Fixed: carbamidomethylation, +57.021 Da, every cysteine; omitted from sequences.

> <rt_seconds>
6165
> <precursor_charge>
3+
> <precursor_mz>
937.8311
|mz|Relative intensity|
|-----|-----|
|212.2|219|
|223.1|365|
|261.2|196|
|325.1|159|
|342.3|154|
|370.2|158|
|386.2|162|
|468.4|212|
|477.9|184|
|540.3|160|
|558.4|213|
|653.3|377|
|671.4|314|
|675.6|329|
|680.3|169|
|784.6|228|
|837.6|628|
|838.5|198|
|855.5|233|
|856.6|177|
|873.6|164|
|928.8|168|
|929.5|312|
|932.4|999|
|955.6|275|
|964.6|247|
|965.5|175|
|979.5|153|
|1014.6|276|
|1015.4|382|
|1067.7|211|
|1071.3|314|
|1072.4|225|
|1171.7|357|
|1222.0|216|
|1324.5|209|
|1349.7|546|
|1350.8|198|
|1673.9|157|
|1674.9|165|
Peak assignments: 261.2 = y2 +NK; 964.6 = y8; 1349.7 = y11 +PCK; 1673.9 = y14 +PNL; 837.6 = y14++; 929.5 = y16++ +IA; 979.5 = y17++ +V; 1014.6 = y18++ +A; 1071.3 = y19++ +L; 1222.0 = y22++ +TSL; 223.1 = b2 +[+27.9949]-HG; 370.2 = b3 +F; 558.4 = b5 +TS; 671.4 = b6 +L; 784.6 = b7 +L; 855.5 = b8 +A; 477.9 = b9++ +V; 1067.7 = b10 +I; 675.6 = b13++ +APN; 540.3 = b5-H2O; 342.3 = a3; 653.3 = y17+++ or b6-H2O; 965.5 = y8 M+1; 1350.8 = y11 M+1; 1674.9 = y14 M+1
Peptide candidates:
  [+27.9949]-HGFTSLLAVIAPNLPCKPNTLMFNK: high
Elemental formula: C128H203N33O34S2; Monoisotopic mass: 2810.4612 Da; Matched intensity: 62%; Backbone bonds with an ion: 13 of 24; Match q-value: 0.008; Neutral mass: 2810.471 Da; Stretches of unproven order: H1-G2, T4-S5, P12-N13, P15-K17, P18-F23, N24-K25

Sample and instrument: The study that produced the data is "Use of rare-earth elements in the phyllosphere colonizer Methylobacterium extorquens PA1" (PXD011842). The sample comes from Methylorubrum extorquens PA1. The sample: strain: PA1; material: bacterial cells. Digestion of the proteins employed trypsin. Measured on Orbitrap Fusion (HCD). Fragment tolerance: 0.5 m/z.